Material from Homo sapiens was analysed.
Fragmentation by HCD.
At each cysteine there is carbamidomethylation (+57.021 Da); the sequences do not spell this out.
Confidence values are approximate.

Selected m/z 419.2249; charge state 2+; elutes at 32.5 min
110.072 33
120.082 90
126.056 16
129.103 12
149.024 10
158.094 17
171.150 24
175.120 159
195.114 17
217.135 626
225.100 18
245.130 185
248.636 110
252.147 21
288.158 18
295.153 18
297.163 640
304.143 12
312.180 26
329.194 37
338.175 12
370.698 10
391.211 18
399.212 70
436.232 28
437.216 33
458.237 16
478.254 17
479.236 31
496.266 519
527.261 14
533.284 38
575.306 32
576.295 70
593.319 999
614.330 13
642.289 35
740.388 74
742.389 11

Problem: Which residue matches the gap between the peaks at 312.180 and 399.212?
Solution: A difference of 87.032 is observed; it matches serine (S), residue mass 87.032.

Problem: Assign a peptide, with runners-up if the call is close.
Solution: PFPPSHR
Probability correct: 0.99

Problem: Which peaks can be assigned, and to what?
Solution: 110.072 H immonium; 120.082 F immonium; 158.094 y(1)-NH3; 175.120 y(1); 195.114 internal PP; 217.135 a(2); 225.100 internal SH; 245.130 b(2); 248.636 y(4)^2; 288.158 y(5)-H2O^2; 295.153 y(2)-NH3; 297.163 y(5)^2; 312.180 y(2); 370.698 y(6)^2; 399.212 y(3); 478.254 y(4)-H2O; 479.236 y(4)-NH3; 496.266 y(4); 575.306 y(5)-H2O; 576.295 y(5)-NH3; 593.319 y(5); 740.388 y(6)

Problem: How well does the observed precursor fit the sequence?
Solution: Referenced to the computed m/z of 419.2219, the error is +7.1 ppm.

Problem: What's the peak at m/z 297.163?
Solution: The signal at m/z 297.163 is annotated y(5)^2: the last 5 residues (PPSHR), charge 2+.

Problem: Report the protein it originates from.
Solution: Protein phosphatase 3 catalytic subunit alpha (PPP3CA, Q08209), residues 22 to 28.

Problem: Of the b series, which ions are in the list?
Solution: b2.